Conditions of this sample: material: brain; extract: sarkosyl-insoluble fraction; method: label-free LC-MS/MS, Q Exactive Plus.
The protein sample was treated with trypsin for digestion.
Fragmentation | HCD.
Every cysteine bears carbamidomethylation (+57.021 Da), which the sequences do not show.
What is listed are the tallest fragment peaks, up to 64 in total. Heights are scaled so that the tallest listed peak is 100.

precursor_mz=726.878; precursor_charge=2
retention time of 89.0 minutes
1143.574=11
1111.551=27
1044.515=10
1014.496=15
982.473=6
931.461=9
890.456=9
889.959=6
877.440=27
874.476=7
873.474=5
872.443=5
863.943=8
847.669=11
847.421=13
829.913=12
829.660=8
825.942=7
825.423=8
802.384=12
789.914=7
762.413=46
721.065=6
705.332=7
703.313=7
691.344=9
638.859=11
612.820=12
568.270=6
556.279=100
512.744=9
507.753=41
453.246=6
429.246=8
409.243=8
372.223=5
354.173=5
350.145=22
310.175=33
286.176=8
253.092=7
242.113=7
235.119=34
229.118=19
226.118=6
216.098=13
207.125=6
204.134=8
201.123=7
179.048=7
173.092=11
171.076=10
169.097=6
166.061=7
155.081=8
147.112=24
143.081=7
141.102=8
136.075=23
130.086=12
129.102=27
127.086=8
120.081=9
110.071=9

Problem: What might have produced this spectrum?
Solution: LDIPHDPNAAVYK
Certainty: very high

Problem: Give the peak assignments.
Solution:
  147.112 y(1)
  310.175 y(2)
  409.243 y(3)
  762.413 y(7)
  877.440 y(8)
  1014.496 y(9)
  507.753 y(9)(2+)
  1111.551 y(10)
  556.279 y(10)(2+)
  612.820 y(11)(2+)
  229.118 b(2)
  691.344 b(6)
  1044.515 b(10)
  1143.574 b(11)
  129.102 y(1)-18
  130.086 y(1)-17
  201.123 a(2)
  143.081 int(AA)
  207.125 int(PH-28)
  235.119 int(PH)
  253.092 int(HD)
  350.145 int(PHD)
  453.246 int(PNAAV)
  110.071 H immonium
  136.075 Y immonium

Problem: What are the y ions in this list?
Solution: y1, y2, y3, y7, y8, y9, y10 and y11.